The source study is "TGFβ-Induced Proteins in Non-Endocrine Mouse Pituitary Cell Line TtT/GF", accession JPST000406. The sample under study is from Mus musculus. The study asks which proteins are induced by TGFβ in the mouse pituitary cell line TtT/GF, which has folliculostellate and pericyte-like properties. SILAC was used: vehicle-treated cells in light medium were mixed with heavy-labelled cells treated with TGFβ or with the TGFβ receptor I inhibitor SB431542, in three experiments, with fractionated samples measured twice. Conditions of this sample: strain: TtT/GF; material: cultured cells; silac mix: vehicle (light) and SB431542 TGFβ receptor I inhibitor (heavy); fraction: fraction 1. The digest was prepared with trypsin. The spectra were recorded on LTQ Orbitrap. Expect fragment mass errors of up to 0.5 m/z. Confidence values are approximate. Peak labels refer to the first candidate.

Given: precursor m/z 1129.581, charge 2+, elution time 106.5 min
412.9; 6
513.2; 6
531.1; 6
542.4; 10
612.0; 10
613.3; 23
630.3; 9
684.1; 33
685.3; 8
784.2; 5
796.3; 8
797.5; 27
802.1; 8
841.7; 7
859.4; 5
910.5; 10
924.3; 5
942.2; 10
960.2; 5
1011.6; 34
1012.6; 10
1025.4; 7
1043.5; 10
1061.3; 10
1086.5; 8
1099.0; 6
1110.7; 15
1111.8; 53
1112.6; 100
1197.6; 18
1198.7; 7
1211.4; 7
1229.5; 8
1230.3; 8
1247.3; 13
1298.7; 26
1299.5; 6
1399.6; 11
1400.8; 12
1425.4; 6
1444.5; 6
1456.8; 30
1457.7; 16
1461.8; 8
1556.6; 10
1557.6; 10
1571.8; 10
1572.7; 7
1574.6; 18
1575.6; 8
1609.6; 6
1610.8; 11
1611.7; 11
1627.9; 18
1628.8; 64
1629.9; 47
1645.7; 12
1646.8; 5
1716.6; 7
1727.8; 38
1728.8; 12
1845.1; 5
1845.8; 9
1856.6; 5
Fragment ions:
- 542.4: y4+
- 613.3: y5+
- 684.1: y6+
- 797.5: y7+
- 910.5: y8+
- 1011.6: y9+
- 1110.7: y10+
- 1197.6: y11+
- 1298.7: y12+
- 1399.6: y13+
- 1456.8: y14+
- 1571.8: y15+
- 1628.8: y16+
- 1727.8: y17+
- 1086.5: y21++
- 531.1: b5+
- 630.3: b6+
- 802.1: b8+
- 859.4: b9+
- 960.2: b10+
- 1061.3: b11+
- 1247.3: b13+
- 1574.6: b16+
- 1645.7: b17+
- 1716.6: b18+
- 1845.8: b19+
- 1610.8: y16-H2O+
- 513.2: b5-H2O+
- 612.0: b6-H2O+
- 784.2: b8-H2O+
- 942.2: b10-H2O+
- 1229.5: b13-H2O+
- 1444.5: b15-NH3+
- 1556.6: b16-H2O+
- 1557.6: b16-NH3+
- 685.3: y6+ M+1
- 1012.6: y9+ M+1
- 1198.7: y11+ M+1
- 1457.7: y14+ M+1
- 1572.7: y15+ M+1
- 1575.6: b16+ M+1
- 1611.7: y16-H2O+ M+1
- 1629.9: y16+ M+1
- 1646.8: b17+ M+1
- 1728.8: y17+ M+1
Match: SQDAEVGDGTTSVTLLAAEFLK(+6.02) (99%)
Modified residues: a heavy SILAC label on K22
Bond coverage: 16 of 21
From protein: T-complex protein 1 subunit eta (Cct7, P80313)
Location: 85-106
Precursor neutral mass: 2257.147 Da